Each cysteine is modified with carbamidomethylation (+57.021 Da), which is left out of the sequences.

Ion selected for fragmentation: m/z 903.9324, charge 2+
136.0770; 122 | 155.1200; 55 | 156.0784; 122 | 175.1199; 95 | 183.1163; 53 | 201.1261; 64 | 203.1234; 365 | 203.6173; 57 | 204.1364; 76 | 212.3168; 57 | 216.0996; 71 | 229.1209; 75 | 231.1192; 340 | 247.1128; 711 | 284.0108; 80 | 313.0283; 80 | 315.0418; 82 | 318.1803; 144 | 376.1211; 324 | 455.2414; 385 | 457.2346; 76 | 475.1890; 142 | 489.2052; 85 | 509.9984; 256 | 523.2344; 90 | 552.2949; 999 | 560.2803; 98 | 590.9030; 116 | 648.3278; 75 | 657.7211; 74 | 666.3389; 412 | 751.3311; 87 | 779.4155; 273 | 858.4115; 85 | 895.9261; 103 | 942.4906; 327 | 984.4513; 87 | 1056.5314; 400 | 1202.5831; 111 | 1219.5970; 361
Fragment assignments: {"204.1364": "y(2)", "318.1803": "y(3)", "455.2414": "y(4)", "552.2949": "y(5)", "666.3389": "y(6)", "942.4906": "y(8)", "1056.5314": "y(9)", "1219.5970": "y(10)", "231.1192": "b(2)", "475.1890": "b(4)", "203.1234": "a(2)", "201.1261": "int(DL-CO)", "229.1209": "int(DL)", "376.1211": "int(MED)", "489.2052": "int(MEDL)", "136.0770": "imm(Y)"}
Interpretation: VMEDLYNYINPHNGK
Confidence: 99%
Mods: none
Elemental formula: C80H119N21O25S
Monoisotopic mass: 1805.8407 Da
Mass error: +5.3 ppm
Share of listed intensity explained: 61%
Organism: Homo sapiens
Order taken from the database: V1-M2, E3-D4, Y8-I9, G14-K15

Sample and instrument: This one is from Homo sapiens. Precursor fragmentation: HCD.